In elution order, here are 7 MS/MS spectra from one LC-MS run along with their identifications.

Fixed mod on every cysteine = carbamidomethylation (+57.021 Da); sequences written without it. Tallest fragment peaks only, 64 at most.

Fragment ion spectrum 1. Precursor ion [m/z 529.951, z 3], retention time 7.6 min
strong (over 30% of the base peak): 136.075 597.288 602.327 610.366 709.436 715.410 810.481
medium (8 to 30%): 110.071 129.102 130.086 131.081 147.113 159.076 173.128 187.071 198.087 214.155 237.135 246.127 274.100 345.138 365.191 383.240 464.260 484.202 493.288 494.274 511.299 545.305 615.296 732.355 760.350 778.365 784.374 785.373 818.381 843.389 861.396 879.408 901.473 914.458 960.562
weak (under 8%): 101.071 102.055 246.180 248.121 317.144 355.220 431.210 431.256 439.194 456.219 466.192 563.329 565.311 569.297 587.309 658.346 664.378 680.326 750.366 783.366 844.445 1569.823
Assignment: EDKELYTVVQHVK (prob. 0.99)
Mods: none
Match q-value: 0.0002
Peak annotations:
ion	m/z
y1 +K	147.113
y2 +V	246.180
y3 +H	383.240
y4 +Q	511.299
y5 +V	610.366
y6 +V	709.436
y6^2+	355.220
y7 +T	810.481
b5	615.296
b6 +Y	778.365
b7 +T	879.408
y1-H2O	129.102
y1-NH3	130.086
y4-H2O	493.288
y4-NH3	494.274
b4-H2O	484.202
b5-H2O	597.288
b6-H2O	760.350
b7-H2O	861.396
a1	102.055
a6	750.366
internal HV	237.135
internal VQH	365.191
internal VVQH	464.260
Q immonium	101.071
H immonium	110.071
Y immonium	136.075

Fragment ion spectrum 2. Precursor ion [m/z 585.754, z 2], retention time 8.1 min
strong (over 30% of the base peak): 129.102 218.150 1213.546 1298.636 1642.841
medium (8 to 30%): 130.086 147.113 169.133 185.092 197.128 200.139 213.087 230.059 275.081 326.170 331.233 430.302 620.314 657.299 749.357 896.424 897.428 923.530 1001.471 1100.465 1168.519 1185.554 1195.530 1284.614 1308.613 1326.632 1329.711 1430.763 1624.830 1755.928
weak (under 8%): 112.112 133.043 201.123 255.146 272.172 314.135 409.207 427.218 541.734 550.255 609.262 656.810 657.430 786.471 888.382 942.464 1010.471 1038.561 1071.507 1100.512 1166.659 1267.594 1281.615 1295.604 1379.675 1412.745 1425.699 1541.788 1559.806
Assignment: CNFESNFPR (prob. 0.90)
Mods: only the fixed ones
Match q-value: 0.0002
Peak annotations:
ion	m/z
y2 +PR	272.172
y5 +SNF	620.314
y6 +E	749.357
y7 +F	896.424
y8 +N	1010.471
b2 +CN	275.081
y2-NH3	255.146
a1	133.043

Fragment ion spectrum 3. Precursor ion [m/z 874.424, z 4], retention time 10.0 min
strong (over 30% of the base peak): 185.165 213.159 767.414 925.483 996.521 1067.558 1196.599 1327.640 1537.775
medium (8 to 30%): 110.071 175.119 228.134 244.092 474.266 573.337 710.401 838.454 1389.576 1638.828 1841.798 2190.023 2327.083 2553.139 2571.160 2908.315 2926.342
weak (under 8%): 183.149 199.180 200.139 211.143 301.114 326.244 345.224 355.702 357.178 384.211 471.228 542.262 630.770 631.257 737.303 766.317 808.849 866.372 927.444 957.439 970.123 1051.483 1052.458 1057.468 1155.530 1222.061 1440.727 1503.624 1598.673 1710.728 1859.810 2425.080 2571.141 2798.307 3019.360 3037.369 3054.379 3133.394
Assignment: VLLNEGANIEDHNENGHTPLMEAASAGHVEVAR (prob. 0.99)
Mods: none
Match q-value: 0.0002
Peak annotations:
ion	m/z
y1 +R	175.119
y3 +VA	345.224
y4 +E	474.266
y5 +V	573.337
y6^2+ +H	355.702
y7 +G	767.414
y7^2+	384.211
y8 +A	838.454
y9 +S	925.483
y10 +A	996.521
y11 +A	1067.558
y12 +E	1196.599
y13 +M	1327.640
y14 +L	1440.727
y15 +P	1537.775
y16 +T	1638.828
y21	2190.023
y22 +H	2327.083
y24 +ED	2571.160
y26 +NI	2798.307
y28 +GA	2926.342
b2 +VL	213.159
b3 +L	326.244
y22-NH3^2+	1155.530
y23-NH3	2425.080
y28-H2O	2908.315
y29-H2O	3037.369
a2	185.165
internal PL-CO	183.149
internal LN-CO	200.139
internal PL	211.143
internal LN	228.134
internal NE	244.092
internal NEG	301.114
internal LNE	357.178
internal PLME	471.228
internal PLMEA	542.262
H immonium	110.071

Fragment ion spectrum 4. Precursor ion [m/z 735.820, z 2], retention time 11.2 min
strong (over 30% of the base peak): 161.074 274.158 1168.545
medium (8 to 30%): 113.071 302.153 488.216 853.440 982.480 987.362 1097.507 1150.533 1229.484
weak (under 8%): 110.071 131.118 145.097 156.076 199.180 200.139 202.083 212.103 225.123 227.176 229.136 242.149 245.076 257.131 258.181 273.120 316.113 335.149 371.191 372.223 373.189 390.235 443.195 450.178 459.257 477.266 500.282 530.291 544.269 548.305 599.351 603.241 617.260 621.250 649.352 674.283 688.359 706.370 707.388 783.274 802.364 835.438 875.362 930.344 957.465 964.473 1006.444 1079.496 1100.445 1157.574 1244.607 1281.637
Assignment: LQELGFSMDDCR (prob. 0.90)
Mods: only the fixed ones
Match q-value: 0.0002
Peak annotations:
ion	m/z
y2 +CR	335.149
y3 +D	450.178
y6 +SMD	783.274
y7 +F	930.344
y8 +G	987.362
y9 +L	1100.445
y10 +E	1229.484
b2 +LQ	242.149
b3 +E	371.191
b6 +LGF	688.359
b2-NH3	225.123

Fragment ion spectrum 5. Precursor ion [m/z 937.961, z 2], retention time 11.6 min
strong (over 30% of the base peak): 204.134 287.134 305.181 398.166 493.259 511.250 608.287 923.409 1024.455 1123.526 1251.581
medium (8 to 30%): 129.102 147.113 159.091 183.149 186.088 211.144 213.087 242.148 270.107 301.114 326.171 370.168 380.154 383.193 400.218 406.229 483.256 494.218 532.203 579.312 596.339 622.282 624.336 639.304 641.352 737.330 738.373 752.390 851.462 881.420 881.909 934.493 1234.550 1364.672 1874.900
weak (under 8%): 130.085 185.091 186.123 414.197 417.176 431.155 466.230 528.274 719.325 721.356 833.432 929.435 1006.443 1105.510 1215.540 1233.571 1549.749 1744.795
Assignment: LPDGQLQVTWEDSTTGK (prob. 0.99)
Mods: none
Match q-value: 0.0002
Peak annotations:
ion	m/z
y1 +K	147.113
y2 +G	204.134
y3 +T	305.181
y4 +T	406.229
y5 +S	493.259
y6 +D	608.287
y7 +E	737.330
y8 +W	923.409
y9 +T	1024.455
y10 +V	1123.526
y11 +Q	1251.581
y12 +L	1364.672
y14 +GQ	1549.749
y16^2+ +PD	881.420
b2 +LP	211.144
b3 +D	326.171
b4 +G	383.193
b5 +Q	511.250
b6 +L	624.336
b7 +Q	752.390
b8 +V	851.462
y1-H2O	129.102
y1-NH3	130.085
y2-H2O	186.123
y7-H2O	719.325
y9-H2O	1006.443
y10-H2O	1105.510
y11-H2O	1233.571
y11-NH3	1234.550
y16-NH3	1744.795
b5-NH3	494.218
b9-H2O	934.493
a2	183.149
a5	483.256
a6	596.339
precursor	1874.900
internal PD-CO	185.091
internal GQ	186.088
internal PD	213.087
internal QL	242.148
internal PDG	270.107
internal DGQ	301.114
internal PDGQ	398.166
internal DGQL	414.197
internal TWE	417.176
internal WED	431.155
internal TWED	532.203
internal PDGQLQ	639.304
W immonium	159.091

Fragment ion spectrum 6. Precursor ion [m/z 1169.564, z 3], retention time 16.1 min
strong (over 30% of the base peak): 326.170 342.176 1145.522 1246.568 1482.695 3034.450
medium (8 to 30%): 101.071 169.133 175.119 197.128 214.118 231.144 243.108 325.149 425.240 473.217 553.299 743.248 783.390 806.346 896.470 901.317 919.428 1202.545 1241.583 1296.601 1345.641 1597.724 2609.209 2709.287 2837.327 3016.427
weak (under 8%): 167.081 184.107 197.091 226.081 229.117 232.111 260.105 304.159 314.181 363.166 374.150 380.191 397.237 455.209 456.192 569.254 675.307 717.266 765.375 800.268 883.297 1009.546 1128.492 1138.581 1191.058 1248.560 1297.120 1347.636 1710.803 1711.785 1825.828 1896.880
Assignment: VNQMPVEVQTELLEADLDHVTPEIMNQEER (prob. 0.99)
Mods: none
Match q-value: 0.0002
Peak annotations:
ion	m/z
y1 +R	175.119
y2 +E	304.159
y5 +NQE	675.307
y6 +M	806.346
y7 +I	919.428
y9 +PE	1145.522
y10 +T	1246.568
y11 +V	1345.641
y12 +H	1482.695
y13 +D	1597.724
y14 +L	1710.803
y15 +D	1825.828
y16 +A	1896.880
y20^2+	1191.058
y21^2+ +T	1241.583
y23 +VQ	2709.287
y26 +PVE	3034.450
b2 +VN	214.118
b3 +Q	342.176
b4 +M	473.217
y9-NH3	1128.492
y22-H2O^2+	1296.601
y22-NH3^2+	1297.120
y26-H2O	3016.427
b2-NH3	197.091
b3-NH3	325.149
b4-H2O	455.209
b4-NH3	456.192
a3	314.181
internal PV-CO	169.133
internal PV	197.128
internal VE	229.117
internal QM-CO	232.111
internal NQ	243.108
internal QM	260.105
internal PVE	326.170
internal NQM	374.150
internal PVEV	425.240
internal PVEVQ	553.299
Q immonium	101.071

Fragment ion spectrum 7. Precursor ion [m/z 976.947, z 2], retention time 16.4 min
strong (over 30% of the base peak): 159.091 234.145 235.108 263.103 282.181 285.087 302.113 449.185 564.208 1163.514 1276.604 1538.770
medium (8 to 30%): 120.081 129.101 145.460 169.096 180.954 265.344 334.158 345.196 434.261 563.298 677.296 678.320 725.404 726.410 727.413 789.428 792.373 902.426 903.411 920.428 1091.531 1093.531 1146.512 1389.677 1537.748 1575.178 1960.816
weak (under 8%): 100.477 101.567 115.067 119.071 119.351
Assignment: DFWDILNEQNDESLSK (prob. 0.99)
Mods: none
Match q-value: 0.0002
Peak annotations:
ion	m/z
y2 +SK	234.145
y4 +SL	434.261
y5 +E	563.298
y6 +D	678.320
y7 +N	792.373
y8 +Q	920.428
y10 +NE	1163.514
y11 +L	1276.604
y12 +I	1389.677
b2 +DF	263.103
b3 +W	449.185
b4 +D	564.208
b5 +I	677.296
y1-H2O	129.101
y8-H2O	902.426
y8-NH3	903.411
a2	235.108
internal WD	302.113
F immonium	120.081
W immonium	159.091

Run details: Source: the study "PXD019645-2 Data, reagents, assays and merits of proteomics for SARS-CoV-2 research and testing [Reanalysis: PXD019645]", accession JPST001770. The study provides deep-scale proteomes of cell lines used in SARS-CoV-2 research (Calu-3, Caco-2, ACE2-transfected A549 and Vero E6) and follows proteome changes in Vero E6 cells on viral infection. It also builds spectral libraries for DIA and PRM assays of SARS-CoV-2 proteins. The peptides result from digestion with trypsin. Which instrument? Orbitrap Fusion Lumos.